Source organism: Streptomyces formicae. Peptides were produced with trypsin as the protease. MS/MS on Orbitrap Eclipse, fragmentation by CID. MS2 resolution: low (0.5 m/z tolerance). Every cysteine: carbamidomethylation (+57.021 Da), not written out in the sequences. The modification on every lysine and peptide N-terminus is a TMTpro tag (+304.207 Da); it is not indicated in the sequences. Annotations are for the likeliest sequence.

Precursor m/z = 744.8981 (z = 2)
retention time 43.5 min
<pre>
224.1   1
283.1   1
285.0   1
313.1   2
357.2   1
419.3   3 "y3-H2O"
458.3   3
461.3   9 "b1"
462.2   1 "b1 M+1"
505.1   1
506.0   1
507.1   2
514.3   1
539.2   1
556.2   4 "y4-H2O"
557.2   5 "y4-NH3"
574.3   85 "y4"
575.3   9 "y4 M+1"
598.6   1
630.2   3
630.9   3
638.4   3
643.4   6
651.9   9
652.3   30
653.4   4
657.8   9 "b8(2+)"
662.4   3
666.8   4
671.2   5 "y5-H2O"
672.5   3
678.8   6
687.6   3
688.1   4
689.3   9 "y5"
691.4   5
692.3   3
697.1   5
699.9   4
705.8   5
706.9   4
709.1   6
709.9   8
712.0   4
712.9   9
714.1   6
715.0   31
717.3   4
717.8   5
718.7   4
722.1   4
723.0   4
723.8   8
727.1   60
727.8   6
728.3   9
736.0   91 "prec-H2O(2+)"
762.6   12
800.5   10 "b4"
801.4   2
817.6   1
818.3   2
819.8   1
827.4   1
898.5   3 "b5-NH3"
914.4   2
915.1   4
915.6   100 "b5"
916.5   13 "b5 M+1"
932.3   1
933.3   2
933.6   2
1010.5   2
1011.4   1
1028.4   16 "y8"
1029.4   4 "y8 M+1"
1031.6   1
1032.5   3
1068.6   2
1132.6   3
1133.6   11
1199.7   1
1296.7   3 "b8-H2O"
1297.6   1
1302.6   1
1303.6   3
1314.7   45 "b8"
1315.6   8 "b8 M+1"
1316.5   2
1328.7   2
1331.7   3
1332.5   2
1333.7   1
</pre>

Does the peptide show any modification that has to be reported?
None to report.

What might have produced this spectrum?
RPLEDHFDR (0.99)